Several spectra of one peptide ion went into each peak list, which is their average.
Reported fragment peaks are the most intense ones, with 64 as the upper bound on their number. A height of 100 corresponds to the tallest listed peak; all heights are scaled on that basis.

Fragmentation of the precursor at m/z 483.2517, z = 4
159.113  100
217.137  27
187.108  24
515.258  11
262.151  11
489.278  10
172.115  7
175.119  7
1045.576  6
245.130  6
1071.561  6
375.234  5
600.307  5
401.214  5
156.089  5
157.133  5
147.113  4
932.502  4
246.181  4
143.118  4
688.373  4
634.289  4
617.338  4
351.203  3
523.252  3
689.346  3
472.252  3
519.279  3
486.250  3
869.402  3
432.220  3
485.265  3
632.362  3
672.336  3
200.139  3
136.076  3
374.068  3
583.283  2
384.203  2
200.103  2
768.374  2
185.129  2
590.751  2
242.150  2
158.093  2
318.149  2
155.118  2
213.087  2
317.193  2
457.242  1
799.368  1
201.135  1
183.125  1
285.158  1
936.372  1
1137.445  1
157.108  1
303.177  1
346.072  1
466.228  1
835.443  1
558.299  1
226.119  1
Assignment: SVM[Oxidation]IDVSHLPFAQNISR
Probability: 80%
Not ruled out: SVMIDVSH[Oxidation]LPFAQNISR - 15%
Localization is not certain.
Peak annotations for the first candidate: {"157.108": "y1-H2O", "158.093": "y1-NH3", "159.113": "a2", "175.119": "y1", "187.108": "b2", "200.103": "int(AQ)", "217.137": "int(PF-CO)", "245.130": "int(PF)", "262.151": "y2", "375.234": "y3", "472.252": "y4-NH3", "489.278": "y4", "600.307": "y5-NH3", "617.338": "y5", "688.373": "y6", "835.443": "y7", "932.502": "y8", "1045.576": "y9"}

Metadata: Organism(s): Escherichia coli. The experiment used HCD for fragmentation.